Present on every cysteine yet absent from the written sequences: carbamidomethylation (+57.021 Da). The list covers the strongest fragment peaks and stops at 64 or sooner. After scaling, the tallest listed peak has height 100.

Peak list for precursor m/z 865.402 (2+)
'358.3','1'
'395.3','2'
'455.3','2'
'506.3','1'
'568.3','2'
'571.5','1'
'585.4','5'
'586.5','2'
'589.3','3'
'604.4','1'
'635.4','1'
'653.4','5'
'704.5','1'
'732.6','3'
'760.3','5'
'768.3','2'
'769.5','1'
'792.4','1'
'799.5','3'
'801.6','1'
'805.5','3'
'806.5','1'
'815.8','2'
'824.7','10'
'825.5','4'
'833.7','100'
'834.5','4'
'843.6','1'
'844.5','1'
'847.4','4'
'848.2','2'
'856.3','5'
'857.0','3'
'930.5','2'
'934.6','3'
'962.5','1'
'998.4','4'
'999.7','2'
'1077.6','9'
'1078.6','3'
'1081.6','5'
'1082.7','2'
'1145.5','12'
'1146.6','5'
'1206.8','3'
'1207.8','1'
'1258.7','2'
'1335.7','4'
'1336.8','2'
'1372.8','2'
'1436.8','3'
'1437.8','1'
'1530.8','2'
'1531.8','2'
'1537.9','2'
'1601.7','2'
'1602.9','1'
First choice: KASANIFETDEETM(ox)K, probability 0.99
Theoretical neutral mass: 1728.7876 Da
Share of listed intensity explained: 28%
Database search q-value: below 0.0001
Explained peaks: {"395.3": "y3", "585.4": "b6", "586.5": "b6 iso1", "653.4": "y5", "732.6": "b7", "768.3": "y6", "934.6": "a9", "998.4": "y8", "1077.6": "b10", "1078.6": "b10 iso1", "1145.5": "y9", "1146.6": "y9 iso1", "1206.8": "b11", "1207.8": "b11 iso1", "1335.7": "b12", "1336.8": "b12 iso1", "1436.8": "b13", "1437.8": "b13 iso1", "1530.8": "y13", "1531.8": "y13 iso1"}

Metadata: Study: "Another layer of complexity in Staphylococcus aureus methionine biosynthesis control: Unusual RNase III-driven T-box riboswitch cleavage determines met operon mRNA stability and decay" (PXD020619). This sample is of Staphylococcus aureus subsp. aureus str. Newman origin. Sample details: strain: Newman; material: cells; medium: chemically defined medium without methionine; treatment: methionine addition after methionine deprivation; dose: 10 mM methionine; time: 60 min after methionine addition; method: Orbitrap Elite, label-free. The sample was digested using trypsin. Frag. method: CID. Fragment tolerance: 0.5 m/z.